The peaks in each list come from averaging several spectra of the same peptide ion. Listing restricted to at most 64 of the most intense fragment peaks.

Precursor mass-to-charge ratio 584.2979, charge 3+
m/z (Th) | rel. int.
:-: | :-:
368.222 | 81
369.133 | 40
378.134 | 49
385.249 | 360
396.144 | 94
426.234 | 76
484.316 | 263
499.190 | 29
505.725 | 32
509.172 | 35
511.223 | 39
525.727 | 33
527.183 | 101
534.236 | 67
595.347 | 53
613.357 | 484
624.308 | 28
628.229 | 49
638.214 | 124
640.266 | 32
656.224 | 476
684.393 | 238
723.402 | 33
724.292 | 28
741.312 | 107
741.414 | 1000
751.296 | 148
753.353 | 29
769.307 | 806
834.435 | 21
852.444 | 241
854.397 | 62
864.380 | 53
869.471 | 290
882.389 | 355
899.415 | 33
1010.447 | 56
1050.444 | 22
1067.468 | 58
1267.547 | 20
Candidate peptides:
1. EEHMELLQGAEVPLR, secure
Modifications: none; Molecular formula: C75H123N21O25S; Share of listed intensity explained: 97%; Cleavages seen: 10 of 14; Residues the ladder does not order: E1-H3, P13-R15
Peak labels:
385.25  y3
484.32  y4
613.36  y5
684.39  y6
741.41  y7
869.47  y8
396.14  b3
527.18  b4
656.22  b5
769.31  b6
882.39  b7
1010.45  b8
505.73  b8++
1067.47  b9
534.24  b9++
1267.55  b11
368.22  y3-NH3
595.35  y5-H2O
723.40  y7-H2O
852.44  y8-NH3
426.23  y8-H2O++
378.13  b3-H2O
509.17  b4-H2O
638.21  b5-H2O
751.30  b6-H2O
864.38  b7-H2O
1050.44  b9-NH3
525.73  b9-NH3++
499.19  a4
628.23  a5
741.31  a6
854.40  a7
511.22  internal HMEL

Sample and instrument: The material is from Zea mays. Frag. method: CID.